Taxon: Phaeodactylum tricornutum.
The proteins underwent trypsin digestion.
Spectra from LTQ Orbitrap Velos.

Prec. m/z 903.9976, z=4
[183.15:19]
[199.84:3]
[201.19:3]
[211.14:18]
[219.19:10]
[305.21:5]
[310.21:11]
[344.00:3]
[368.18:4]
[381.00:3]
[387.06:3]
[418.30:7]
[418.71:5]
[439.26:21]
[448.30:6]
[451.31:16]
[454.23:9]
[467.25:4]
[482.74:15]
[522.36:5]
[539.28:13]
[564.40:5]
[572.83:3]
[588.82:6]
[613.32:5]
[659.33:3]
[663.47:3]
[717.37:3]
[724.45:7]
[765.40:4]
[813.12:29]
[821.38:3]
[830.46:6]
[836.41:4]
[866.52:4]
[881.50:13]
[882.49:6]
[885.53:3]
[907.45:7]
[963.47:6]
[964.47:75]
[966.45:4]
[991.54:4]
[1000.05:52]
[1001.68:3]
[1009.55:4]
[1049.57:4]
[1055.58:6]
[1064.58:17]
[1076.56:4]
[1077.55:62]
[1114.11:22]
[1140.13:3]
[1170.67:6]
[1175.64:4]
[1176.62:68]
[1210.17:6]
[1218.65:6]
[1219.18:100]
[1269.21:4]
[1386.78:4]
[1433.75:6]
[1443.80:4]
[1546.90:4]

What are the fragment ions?
183.15 (internal PI-CO), 211.14 (internal PI), 310.21 (internal LVP), 418.30 (b1), 439.26 (internal PIVE), 451.31 (y1), 522.36 (y2), 724.45 (y4), 765.40 (y12-NH3++), 813.12 (y20+++), 830.46 (y13++), 836.41 (b4), 907.45 (b5), 964.47 (b6), 991.54 (y16-NH3++), 1000.05 (y16++), 1049.57 (a7), 1064.58 (y17++), 1077.55 (b7), 1114.11 (y18++), 1176.62 (b8), 1210.17 (y20-H2O++), 1219.18 (y20++), 1433.75 (y11)

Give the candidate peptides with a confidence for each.
[iTRAQ8plex]-IC[Carbamidomethyl]Q[Deamidated]EAGLVPIVEPEILIDGTHDLATTAK[iTRAQ8plex]
ID confidence: probable
Runners-up: none